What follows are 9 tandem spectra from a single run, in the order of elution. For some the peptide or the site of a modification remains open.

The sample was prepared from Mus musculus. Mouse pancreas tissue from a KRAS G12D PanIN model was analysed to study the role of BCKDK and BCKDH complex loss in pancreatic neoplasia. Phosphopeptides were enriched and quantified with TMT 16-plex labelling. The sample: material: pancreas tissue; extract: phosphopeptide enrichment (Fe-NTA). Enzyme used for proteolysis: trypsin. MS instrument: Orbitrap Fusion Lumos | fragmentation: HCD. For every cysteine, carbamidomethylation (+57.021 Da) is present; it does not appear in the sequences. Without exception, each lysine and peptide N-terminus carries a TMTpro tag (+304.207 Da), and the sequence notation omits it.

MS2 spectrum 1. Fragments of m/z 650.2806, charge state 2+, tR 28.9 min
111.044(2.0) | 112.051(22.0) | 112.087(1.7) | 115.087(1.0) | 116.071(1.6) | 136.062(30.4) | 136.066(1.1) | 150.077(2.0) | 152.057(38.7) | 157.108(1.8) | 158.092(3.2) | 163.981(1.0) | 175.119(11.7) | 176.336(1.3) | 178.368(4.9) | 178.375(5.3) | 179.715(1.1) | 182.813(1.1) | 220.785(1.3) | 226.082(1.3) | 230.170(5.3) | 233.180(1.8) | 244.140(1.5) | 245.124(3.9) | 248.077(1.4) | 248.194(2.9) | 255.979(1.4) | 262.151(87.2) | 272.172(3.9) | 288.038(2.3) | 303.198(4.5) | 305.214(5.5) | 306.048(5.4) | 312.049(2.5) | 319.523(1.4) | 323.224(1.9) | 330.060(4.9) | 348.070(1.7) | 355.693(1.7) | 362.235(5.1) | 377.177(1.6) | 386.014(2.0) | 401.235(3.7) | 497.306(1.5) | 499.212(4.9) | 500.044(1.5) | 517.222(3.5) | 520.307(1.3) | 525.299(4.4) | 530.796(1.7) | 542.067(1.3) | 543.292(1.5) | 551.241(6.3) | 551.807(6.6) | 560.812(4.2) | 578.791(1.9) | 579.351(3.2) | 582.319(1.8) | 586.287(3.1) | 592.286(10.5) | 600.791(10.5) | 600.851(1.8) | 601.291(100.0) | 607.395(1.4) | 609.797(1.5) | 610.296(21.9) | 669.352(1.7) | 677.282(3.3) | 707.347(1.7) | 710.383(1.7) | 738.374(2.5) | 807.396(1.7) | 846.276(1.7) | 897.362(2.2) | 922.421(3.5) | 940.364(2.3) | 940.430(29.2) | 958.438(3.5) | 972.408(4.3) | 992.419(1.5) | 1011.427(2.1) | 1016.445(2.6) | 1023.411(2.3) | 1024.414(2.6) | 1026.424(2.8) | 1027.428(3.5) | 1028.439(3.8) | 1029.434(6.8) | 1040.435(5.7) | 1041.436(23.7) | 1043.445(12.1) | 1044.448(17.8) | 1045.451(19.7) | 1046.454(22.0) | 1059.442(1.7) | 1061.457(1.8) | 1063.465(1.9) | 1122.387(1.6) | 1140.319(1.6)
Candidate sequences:
#1 GYGS(+79.97)SSDSR, probability 0.55
#2 GYGSS(+79.97)SDSR, probability 0.30
#3 GYGSSS(+79.97)DSR, probability 0.15
The site of the modification is ambiguous.
Marked peaks for the first candidate: {"601.291": "p-H3PO4++", "262.151": "y(2)+", "940.430": "b(7)-H3PO4+", "175.119": "y(1)+", "551.241": "y(5)+", "305.214": "whole tag", "362.235": "b(1)+", "525.299": "b(2)+", "245.124": "y(2)-NH3+", "677.282": "y(7)-H3PO4+", "158.092": "y(1)-NH3+", "738.374": "b(5)-H3PO4+", "582.319": "b(3)+", "157.108": "y(1)-H2O+", "112.087": "immonium R-NH3", "377.177": "y(3)+", "497.306": "a(2)+", "244.140": "y(2)-H2O+"}

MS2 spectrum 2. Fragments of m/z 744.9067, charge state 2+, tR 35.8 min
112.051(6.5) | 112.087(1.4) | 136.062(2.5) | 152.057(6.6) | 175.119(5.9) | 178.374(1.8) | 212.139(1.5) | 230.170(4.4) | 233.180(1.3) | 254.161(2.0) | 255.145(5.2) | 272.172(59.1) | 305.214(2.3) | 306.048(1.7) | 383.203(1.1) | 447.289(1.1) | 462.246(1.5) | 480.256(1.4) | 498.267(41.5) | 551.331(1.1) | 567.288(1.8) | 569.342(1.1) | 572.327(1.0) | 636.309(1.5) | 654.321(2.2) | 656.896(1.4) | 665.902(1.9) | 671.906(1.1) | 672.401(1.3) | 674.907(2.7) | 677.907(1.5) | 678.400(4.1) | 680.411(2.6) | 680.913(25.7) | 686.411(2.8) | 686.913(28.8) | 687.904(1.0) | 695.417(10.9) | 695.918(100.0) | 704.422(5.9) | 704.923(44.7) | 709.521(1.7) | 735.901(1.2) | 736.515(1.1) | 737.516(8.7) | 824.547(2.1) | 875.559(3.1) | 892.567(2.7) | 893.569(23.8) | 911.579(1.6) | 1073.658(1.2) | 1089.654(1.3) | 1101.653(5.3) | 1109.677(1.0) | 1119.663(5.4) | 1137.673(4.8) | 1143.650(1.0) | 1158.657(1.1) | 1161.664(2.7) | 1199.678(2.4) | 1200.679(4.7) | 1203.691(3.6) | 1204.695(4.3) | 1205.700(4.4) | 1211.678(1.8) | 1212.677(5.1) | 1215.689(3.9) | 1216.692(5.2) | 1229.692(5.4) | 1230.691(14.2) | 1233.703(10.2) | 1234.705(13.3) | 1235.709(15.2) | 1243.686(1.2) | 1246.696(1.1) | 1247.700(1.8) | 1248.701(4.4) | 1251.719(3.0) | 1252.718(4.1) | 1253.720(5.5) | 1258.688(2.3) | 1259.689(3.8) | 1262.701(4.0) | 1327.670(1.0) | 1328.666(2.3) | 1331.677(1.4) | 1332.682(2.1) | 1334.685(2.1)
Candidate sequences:
#1 KSS(+79.97)PEPR, probability 0.98
Modifications: phosphorylation on S3; Precursor mass error: -0.4 ppm; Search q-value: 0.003
Marked peaks: {"695.918": "p-H3PO4++", "272.172": "y(2)+", "498.267": "y(4)+", "893.569": "b(3)-H3PO4+", "737.516": "b(1)+", "175.119": "y(1)+", "1119.663": "b(5)-H3PO4+", "255.145": "y(2)-NH3+", "305.214": "whole tag", "654.321": "y(6)-H3PO4+", "824.547": "b(2)+", "254.161": "y(2)-H2O+", "567.288": "y(5)-H3PO4+", "709.521": "a(1)+", "112.087": "immonium R-NH3", "480.256": "y(4)-H2O+", "735.901": "p-H2O++", "383.203": "y(3)-H2O+"}

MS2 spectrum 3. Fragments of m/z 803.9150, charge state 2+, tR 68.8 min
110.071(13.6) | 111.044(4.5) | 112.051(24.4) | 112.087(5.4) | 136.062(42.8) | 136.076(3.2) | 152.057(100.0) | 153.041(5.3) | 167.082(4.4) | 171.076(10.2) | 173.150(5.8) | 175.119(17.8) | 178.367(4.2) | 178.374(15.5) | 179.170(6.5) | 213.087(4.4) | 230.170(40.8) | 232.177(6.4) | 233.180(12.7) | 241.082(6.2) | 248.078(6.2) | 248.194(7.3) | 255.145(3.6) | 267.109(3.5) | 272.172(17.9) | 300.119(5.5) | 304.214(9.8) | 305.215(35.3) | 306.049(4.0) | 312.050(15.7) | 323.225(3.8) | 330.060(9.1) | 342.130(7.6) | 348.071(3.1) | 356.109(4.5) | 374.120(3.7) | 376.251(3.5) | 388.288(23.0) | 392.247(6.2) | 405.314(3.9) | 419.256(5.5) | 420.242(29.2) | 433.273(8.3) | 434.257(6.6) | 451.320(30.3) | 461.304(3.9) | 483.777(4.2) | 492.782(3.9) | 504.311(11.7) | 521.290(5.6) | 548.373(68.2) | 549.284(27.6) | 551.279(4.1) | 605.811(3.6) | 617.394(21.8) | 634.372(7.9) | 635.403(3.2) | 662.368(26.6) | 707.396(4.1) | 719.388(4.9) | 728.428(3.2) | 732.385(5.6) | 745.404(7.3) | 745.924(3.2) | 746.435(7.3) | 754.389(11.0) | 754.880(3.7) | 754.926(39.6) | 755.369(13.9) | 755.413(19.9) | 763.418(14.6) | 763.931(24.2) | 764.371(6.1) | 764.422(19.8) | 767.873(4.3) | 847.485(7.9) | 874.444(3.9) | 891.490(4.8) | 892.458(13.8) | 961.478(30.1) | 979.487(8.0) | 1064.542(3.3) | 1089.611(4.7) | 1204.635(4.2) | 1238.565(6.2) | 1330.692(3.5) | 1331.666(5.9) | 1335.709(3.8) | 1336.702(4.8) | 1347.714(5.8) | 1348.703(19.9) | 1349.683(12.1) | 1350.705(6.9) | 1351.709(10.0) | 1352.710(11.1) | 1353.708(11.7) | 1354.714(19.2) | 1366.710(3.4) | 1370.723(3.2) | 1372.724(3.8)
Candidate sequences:
#1 DELTES(+79.97)PK, probability 0.99
Modifications: phosphorylation on S6; Precursor mass error: +0.4 ppm; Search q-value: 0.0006
Marked peaks: {"548.373": "y(2)+", "754.926": "p-H3PO4++", "305.215": "whole tag", "451.320": "y(1)+", "961.478": "b(6)-H3PO4+", "420.242": "b(1)+", "549.284": "b(2)+", "662.368": "b(3)+", "617.394": "y(3)-H3PO4+", "763.418": "b(4)+", "892.458": "b(5)+", "847.485": "y(5)-H3PO4+", "634.372": "a(3)+", "745.404": "b(4)-H2O+", "746.435": "y(4)-H3PO4+", "392.247": "a(1)+", "521.290": "a(2)+", "1089.611": "y(7)-H3PO4+", "874.444": "b(5)-H2O+"}

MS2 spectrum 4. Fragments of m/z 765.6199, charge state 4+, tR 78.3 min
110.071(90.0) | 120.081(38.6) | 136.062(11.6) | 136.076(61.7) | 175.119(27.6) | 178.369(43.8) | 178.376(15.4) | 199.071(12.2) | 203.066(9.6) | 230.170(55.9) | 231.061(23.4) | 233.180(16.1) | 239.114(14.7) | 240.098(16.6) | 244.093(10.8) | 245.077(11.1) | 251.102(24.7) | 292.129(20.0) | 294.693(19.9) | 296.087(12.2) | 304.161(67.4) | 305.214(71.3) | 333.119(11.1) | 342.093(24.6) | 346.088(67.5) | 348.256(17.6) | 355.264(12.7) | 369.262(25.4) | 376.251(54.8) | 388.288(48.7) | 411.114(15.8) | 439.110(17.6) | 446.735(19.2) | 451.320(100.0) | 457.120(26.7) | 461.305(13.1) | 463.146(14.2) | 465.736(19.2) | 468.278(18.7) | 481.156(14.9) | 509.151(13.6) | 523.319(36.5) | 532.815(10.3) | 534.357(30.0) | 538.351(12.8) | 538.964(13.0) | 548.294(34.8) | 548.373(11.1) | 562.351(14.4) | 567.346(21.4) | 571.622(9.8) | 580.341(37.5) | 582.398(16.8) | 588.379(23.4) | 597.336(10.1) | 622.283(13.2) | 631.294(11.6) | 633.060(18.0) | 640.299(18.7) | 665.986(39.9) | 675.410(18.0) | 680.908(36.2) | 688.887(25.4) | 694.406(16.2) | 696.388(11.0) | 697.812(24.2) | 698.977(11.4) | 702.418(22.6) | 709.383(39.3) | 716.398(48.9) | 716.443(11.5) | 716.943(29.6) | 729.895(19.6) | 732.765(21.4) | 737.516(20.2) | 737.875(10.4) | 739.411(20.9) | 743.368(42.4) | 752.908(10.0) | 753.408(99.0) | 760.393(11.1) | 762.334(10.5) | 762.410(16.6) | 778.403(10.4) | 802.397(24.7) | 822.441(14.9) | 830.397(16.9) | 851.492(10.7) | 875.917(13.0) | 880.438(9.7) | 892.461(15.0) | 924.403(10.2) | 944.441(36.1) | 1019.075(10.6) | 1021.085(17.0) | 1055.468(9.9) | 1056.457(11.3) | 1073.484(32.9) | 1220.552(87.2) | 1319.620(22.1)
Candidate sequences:
#1 KPST(+79.97)EGGEEHVFENSPVQDER, probability 0.75
#2 KPS(+79.97)TEGGEEHVFENSPVQDER, probability 0.25
The site of the modification is ambiguous.
Marked peaks for the first candidate: {"753.408": "b(9)-H3PO4++", "110.071": "immonium H", "1220.552": "y(10)+", "305.214": "whole tag", "304.161": "y(2)+", "743.368": "y(6)+", "120.081": "immonium F", "944.441": "y(8)+", "1073.484": "y(9)+", "175.119": "y(1)+", "688.887": "b(8)-H3PO4++", "369.262": "b(1)++", "802.397": "b(9)++", "1319.620": "y(11)+", "567.346": "b(5)-H3PO4++", "737.516": "b(1)+", "830.397": "y(7)+", "461.305": "b(3)++", "1056.457": "y(9)-NH3+", "244.093": "int EGG", "737.875": "b(8)++", "1055.468": "y(9)-H2O+"}

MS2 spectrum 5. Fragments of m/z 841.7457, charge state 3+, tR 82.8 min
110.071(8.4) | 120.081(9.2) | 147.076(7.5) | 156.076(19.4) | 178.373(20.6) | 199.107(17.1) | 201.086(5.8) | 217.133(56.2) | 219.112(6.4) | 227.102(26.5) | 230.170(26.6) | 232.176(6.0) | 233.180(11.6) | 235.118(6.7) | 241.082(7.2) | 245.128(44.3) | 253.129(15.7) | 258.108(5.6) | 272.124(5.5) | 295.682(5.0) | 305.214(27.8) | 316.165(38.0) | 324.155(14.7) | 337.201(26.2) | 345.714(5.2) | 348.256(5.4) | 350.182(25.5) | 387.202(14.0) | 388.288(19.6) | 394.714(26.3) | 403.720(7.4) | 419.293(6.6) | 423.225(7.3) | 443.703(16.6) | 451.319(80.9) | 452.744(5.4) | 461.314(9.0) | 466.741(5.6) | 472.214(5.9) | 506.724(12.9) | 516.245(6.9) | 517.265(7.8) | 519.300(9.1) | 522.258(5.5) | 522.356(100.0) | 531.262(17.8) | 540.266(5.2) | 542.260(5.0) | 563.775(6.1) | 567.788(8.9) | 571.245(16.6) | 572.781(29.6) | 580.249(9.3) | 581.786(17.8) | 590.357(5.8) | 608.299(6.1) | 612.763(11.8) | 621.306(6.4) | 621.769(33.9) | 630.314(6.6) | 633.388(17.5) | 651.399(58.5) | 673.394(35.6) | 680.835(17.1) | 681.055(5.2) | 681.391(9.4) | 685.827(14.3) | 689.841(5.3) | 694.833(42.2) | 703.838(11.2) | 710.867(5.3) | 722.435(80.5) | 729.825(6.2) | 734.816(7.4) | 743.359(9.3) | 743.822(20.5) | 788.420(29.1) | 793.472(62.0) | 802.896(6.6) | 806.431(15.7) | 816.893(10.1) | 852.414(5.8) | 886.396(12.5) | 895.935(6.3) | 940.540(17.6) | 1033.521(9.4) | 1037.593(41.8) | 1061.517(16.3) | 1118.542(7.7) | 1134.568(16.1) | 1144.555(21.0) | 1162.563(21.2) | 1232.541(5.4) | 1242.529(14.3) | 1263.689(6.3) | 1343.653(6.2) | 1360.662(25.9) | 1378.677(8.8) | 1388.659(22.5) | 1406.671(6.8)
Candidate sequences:
#1 RET(+79.97)DGSETPEPFAAEAK, probability 0.99
Modifications: phosphorylation on T3; Precursor mass error: -1.4 ppm; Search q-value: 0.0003
Marked peaks: {"522.356": "y(2)+", "451.319": "y(1)+", "722.435": "y(4)+", "793.472": "y(5)+", "651.399": "y(3)+", "217.133": "int PF-CO", "245.128": "int PF", "694.833": "b(10)-H3PO4++", "1037.593": "y(7)+", "316.165": "int PFA", "673.394": "b(3)-H3PO4+", "621.769": "b(8)-H2O++", "788.420": "b(4)-H3PO4+", "305.214": "whole tag", "227.102": "int PE", "394.714": "b(4)-H3PO4++", "337.201": "b(3)-H3PO4++", "1388.659": "b(10)-H3PO4+", "1162.563": "b(8)-H3PO4+", "743.822": "b(10)++", "581.786": "b(8)-H3PO4++", "531.262": "b(7)-H3PO4++", "940.540": "y(6)+", "633.388": "y(3)-H2O+", "199.107": "int TP", "571.245": "b(7)-H2O++", "443.703": "b(4)++", "1061.517": "b(7)-H3PO4+", "324.155": "int PEP", "1242.529": "b(8)-H2O+", "387.202": "int PFAA", "506.724": "b(6)-H2O++", "886.396": "b(4)+", "816.893": "b(12)-H3PO4++", "580.249": "b(7)++", "743.359": "b(11)-H3PO4++", "120.081": "immonium F", "519.300": "y(7)++", "461.314": "b(1)+", "734.816": "b(10)-H2O++", "423.225": "b(5)-H3PO4++", "516.245": "int PFAAE", "630.314": "b(9)-H3PO4++", "219.112": "int FA", "1263.689": "y(9)+", "472.214": "b(5)++", "590.357": "b(2)+", "852.414": "b(13)-H3PO4++", "201.086": "int AE", "466.741": "b(6)-H3PO4++", "272.124": "int AAE", "542.260": "int PEPFA", "295.682": "b(2)++"}

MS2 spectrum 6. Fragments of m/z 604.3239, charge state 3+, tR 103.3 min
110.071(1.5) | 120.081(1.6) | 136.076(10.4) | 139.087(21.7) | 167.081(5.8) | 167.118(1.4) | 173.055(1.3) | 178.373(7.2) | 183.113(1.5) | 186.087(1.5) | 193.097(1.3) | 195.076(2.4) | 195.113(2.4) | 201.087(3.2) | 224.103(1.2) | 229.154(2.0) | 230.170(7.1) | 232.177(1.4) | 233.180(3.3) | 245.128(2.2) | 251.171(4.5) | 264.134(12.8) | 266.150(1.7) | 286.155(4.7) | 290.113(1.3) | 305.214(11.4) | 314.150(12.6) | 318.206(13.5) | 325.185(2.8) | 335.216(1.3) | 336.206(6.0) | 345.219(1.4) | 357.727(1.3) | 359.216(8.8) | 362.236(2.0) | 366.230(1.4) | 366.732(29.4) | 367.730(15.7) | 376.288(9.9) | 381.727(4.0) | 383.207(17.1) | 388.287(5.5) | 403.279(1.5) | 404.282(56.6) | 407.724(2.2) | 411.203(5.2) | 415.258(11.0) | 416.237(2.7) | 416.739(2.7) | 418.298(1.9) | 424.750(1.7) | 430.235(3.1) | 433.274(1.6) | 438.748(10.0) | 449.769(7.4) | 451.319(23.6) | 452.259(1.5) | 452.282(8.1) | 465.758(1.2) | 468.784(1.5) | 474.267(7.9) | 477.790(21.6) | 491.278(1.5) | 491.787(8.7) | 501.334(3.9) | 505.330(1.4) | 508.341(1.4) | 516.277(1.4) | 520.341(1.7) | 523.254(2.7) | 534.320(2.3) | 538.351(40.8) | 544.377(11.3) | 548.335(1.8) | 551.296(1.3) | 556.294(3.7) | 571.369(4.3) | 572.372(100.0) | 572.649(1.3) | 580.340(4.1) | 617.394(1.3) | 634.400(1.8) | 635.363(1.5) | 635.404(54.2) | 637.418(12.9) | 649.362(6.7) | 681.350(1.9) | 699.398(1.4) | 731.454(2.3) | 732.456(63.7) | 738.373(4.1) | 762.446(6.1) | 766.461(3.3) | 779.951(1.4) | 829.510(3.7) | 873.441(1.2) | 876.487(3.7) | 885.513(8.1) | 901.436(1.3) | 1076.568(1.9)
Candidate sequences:
#1 FQS(+79.97)LNAEVSK, probability 0.90
Modifications: phosphorylation on S3; Precursor mass error: -1.3 ppm; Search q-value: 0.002
Marked peaks: {"538.351": "y(2)+", "451.319": "y(1)+", "637.418": "y(3)+", "305.214": "whole tag", "452.282": "b(1)+", "649.362": "b(3)-H3PO4+", "762.446": "b(4)-H3PO4+", "580.340": "b(2)+", "876.487": "b(5)-H3PO4+", "766.461": "y(4)+", "1076.568": "b(7)-H3PO4+", "520.341": "y(2)-H2O+", "120.081": "immonium F"}

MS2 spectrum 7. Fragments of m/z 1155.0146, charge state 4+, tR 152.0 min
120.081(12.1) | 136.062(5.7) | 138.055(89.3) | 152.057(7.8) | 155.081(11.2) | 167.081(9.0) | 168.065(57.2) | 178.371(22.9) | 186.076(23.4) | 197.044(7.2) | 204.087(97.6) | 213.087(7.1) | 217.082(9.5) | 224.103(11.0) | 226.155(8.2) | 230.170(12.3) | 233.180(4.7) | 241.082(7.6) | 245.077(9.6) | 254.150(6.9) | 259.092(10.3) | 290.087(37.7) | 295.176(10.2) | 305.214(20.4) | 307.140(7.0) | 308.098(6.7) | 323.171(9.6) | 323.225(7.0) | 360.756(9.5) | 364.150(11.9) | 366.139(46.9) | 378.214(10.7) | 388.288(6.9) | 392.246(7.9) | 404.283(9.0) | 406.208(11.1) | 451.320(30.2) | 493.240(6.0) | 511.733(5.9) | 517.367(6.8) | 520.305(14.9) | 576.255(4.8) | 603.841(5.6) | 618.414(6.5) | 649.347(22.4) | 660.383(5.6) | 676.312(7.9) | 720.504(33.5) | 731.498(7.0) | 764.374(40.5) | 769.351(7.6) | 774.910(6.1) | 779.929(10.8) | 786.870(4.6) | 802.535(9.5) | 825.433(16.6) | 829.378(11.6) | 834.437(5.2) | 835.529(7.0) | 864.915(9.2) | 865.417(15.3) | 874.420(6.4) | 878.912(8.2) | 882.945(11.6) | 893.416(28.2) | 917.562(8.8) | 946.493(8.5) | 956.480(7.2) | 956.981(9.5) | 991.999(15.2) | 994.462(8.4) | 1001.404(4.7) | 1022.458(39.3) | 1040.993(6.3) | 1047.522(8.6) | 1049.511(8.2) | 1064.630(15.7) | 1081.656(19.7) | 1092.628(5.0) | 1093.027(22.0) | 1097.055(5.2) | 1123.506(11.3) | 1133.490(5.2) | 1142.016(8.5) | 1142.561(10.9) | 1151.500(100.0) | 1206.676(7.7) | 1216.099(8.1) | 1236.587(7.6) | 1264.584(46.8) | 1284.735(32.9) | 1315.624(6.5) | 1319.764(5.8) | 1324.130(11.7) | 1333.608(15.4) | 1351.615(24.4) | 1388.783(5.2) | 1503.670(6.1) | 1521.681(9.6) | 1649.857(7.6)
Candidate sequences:
#1 SQEDEEEISTS(+79.97)PGVSEFVSDAFDTCS(+79.97)LNQEDLRK, probability 0.90
#2 SQEDEEEISTSPGVS(+79.97)EFVSDAFDTCS(+79.97)LNQEDLRK, probability 0.05
The site of the modification is ambiguous.
Modifications: phosphorylation on S11 and phosphorylation on S26; Precursor mass error: -0.7 ppm
Marked peaks for the first candidate: {"1151.500": "b(7)+", "1264.584": "b(8)+", "764.374": "b(4)+", "1022.458": "b(6)+", "720.504": "y(3)+", "451.320": "y(1)+", "893.416": "b(5)+", "1351.615": "b(9)+", "649.347": "b(3)+", "1093.027": "y(16)-H3PO4++", "305.214": "whole tag", "825.433": "y(11)-H3PO4++", "1333.608": "b(9)-H2O+", "865.417": "y(11)-H2O++", "991.999": "y(14)-H3PO4++", "520.305": "b(2)+", "120.081": "immonium F", "364.150": "int SEF", "1324.130": "y(20)-H3PO4++", "882.945": "y(12)-H3PO4++", "1123.506": "a(7)+", "155.081": "int PG", "1142.561": "y(17)-H3PO4++", "259.092": "int EE", "1521.681": "b(11)-H3PO4+", "245.077": "int ED", "217.082": "int SE", "360.756": "y(3)++", "956.981": "y(13)-H3PO4++ isotope", "1142.016": "y(16)++", "994.462": "a(6)+", "1049.511": "y(15)-H3PO4++", "1216.099": "y(18)-H3PO4++", "392.246": "b(1)+", "1206.676": "y(7)+", "241.082": "int EE-H2O", "1649.857": "y(11)-H3PO4+", "1236.587": "a(8)+", "956.480": "y(13)-H3PO4++", "835.529": "y(4)+", "254.150": "int PGV", "874.420": "y(11)++", "1040.993": "y(14)++", "774.910": "y(10)-H3PO4++", "1319.764": "y(8)+", "660.383": "y(8)++", "603.841": "y(7)++", "1133.490": "b(7)-H2O+", "1388.783": "y(9)-H3PO4+", "1092.628": "y(6)+"}

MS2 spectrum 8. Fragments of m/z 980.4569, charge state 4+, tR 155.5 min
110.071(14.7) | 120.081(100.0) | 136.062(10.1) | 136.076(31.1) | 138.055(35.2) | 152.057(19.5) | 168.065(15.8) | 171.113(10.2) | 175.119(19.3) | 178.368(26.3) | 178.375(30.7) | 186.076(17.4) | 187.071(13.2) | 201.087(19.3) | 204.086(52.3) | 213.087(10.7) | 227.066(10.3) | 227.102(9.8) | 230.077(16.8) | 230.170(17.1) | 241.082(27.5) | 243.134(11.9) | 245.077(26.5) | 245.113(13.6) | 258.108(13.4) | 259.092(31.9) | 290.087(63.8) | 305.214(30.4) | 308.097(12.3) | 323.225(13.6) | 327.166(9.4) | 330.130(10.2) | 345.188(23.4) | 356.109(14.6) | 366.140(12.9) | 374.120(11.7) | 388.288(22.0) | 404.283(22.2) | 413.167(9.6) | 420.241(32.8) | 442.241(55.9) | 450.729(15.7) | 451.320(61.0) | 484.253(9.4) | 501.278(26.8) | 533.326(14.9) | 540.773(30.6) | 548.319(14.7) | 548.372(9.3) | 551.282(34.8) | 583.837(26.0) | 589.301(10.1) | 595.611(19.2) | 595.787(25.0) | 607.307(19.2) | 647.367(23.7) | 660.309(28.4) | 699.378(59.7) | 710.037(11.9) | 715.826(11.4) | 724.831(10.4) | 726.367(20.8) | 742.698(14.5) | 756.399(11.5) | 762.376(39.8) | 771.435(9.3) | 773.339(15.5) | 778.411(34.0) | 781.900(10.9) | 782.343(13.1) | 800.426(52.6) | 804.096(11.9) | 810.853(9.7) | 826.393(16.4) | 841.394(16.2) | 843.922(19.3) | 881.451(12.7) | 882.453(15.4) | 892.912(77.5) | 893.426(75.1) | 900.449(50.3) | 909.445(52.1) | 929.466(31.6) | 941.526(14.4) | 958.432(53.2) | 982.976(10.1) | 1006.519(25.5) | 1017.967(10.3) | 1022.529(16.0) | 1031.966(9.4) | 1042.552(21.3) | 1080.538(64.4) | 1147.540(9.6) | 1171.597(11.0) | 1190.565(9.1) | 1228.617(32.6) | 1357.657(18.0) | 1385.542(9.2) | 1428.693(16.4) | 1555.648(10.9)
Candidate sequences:
#1 AQGSHDPT(+79.97)PPPSLDMFAEEVAEGELETPTPTQR, probability 0.95
Modifications: phosphorylation on T8; Precursor mass error: -0.2 ppm; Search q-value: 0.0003
Marked peaks: {"120.081": "immonium F", "892.912": "b(14)++", "893.426": "y(16)++", "1080.538": "b(8)-H3PO4+", "699.378": "y(6)+", "958.432": "b(15)++", "800.426": "y(7)+", "909.445": "b(15)-H3PO4++", "900.449": "b(6)+", "1228.617": "y(11)+", "929.466": "y(8)+", "540.773": "b(8)-H3PO4++", "305.214": "whole tag", "501.278": "y(4)+", "1042.552": "y(9)+", "175.119": "y(1)+", "843.922": "b(14)-H3PO4++", "607.307": "int PPPSLD", "1357.657": "y(12)+", "826.393": "b(13)-H2O++", "1428.693": "y(13)+", "450.729": "b(6)++", "110.071": "immonium H", "258.108": "int AEG", "1171.597": "y(10)+", "330.130": "int AEE", "982.976": "b(16)-H3PO4++", "589.301": "b(9)-H3PO4++", "1147.540": "b(19)-H3PO4++", "1031.966": "b(16)++", "484.253": "y(4)-NH3+", "327.166": "int PTQ"}

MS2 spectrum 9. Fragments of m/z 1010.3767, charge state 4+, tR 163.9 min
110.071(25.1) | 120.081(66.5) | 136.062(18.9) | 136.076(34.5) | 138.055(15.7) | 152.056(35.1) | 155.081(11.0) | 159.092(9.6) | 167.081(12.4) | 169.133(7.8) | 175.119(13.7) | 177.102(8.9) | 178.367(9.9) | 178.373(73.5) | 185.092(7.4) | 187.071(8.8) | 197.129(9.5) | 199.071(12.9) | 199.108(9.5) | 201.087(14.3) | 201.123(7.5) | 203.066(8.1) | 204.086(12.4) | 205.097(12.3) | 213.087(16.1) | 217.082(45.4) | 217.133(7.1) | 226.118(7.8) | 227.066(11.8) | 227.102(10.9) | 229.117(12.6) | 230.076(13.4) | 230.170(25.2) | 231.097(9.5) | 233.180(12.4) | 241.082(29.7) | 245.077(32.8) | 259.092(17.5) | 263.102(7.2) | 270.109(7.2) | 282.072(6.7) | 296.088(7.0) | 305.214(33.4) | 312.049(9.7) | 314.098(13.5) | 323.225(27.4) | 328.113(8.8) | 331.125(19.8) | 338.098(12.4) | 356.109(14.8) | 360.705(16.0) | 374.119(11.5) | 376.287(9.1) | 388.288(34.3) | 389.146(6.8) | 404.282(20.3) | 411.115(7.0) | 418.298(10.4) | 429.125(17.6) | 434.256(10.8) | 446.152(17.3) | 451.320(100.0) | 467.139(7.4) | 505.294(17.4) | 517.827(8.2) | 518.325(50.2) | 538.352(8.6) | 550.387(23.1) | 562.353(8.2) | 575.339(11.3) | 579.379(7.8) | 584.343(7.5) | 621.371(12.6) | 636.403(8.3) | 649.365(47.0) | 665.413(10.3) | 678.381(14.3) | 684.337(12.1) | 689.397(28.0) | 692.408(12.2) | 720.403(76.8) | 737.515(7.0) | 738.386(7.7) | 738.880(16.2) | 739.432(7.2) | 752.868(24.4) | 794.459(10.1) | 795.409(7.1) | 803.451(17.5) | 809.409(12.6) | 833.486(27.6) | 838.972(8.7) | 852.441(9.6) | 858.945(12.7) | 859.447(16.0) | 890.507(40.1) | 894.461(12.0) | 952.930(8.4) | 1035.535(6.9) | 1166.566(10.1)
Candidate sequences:
#1 VNMALGFS(+79.97)DFDLSEGDDDDHDGDDAENDVDNS(+79.97)E, probability 0.60
#2 VNMALGFSDFDLS(+79.97)EGDDDDHDGDDAENDVDNS(+79.97)E, probability 0.25
The site of the modification is ambiguous.
Marked peaks for the first candidate: {"720.403": "b(4)+", "120.081": "immonium F", "518.325": "b(2)+", "649.365": "b(3)+", "217.082": "y(2)-H3PO4+", "890.507": "b(6)+", "305.214": "whole tag", "833.486": "b(5)+", "110.071": "immonium H", "404.282": "b(1)+", "331.125": "y(3)-H3PO4+", "446.152": "y(4)-H3PO4+", "621.371": "a(3)+", "692.408": "a(4)+", "376.287": "a(1)+"}